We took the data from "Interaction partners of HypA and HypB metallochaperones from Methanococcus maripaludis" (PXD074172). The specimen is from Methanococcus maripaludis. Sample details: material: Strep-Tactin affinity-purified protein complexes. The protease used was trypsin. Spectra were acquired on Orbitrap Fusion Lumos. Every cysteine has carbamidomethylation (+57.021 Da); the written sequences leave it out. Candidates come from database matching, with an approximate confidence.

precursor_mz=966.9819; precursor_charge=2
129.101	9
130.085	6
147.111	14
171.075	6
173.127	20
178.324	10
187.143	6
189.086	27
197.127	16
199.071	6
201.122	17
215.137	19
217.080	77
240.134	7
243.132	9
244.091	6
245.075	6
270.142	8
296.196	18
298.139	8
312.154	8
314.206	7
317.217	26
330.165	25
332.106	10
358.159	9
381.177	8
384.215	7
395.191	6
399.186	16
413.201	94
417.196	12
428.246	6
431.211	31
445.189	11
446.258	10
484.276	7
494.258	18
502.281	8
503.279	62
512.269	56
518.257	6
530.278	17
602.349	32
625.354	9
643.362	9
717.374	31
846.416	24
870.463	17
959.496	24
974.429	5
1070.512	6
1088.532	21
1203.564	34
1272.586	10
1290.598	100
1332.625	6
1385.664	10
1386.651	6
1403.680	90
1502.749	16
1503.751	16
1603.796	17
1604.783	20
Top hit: SEITVLSDELEDVGEGLK
Confidence: 99%
Alternative assignments: -
Elemental formula: C82H137N19O34
Calculated monoisotopic mass: 1931.9575 Da
Precursor mass error: -4.3 ppm
Intensity explained: 86%
Cleavages seen: 15 of 17
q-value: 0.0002
What each peak is: y1-H2O (129.10), y1-NH3 (130.09), y1 (147.11), int(TV-CO) (173.13), int(IT-CO) (187.14), a2 (189.09), int(IT-H2O) (197.13), b2-H2O (199.07), int(TV) (201.12), int(IT) (215.14), b2 (217.08), int(EI) (243.13), int(GEG) (244.09), int(DE) (245.08), int(ITV-H2O) (296.20), b3-H2O (312.15), int(ITV) (314.21), y3 (317.22), b3 (330.17), int(SDE) (332.11), int(DEL) (358.16), b4-H2O (413.20), y4-H2O (428.25), b4 (431.21), int(LSDE) (445.19), y4 (446.26), a5 (502.28), y5 (503.28), b5-H2O (512.27), b5 (530.28), y6 (602.35), b6-H2O (625.35), b6 (643.36), y7 (717.37), y8 (846.42), y9 (959.50), y10 (1088.53), y11 (1203.56), y12-H2O (1272.59), y12 (1290.60), y13-H2O (1385.66), y13-NH3 (1386.65), y13 (1403.68), y14 (1502.75), y14 iso1 (1503.75), y15 (1603.80)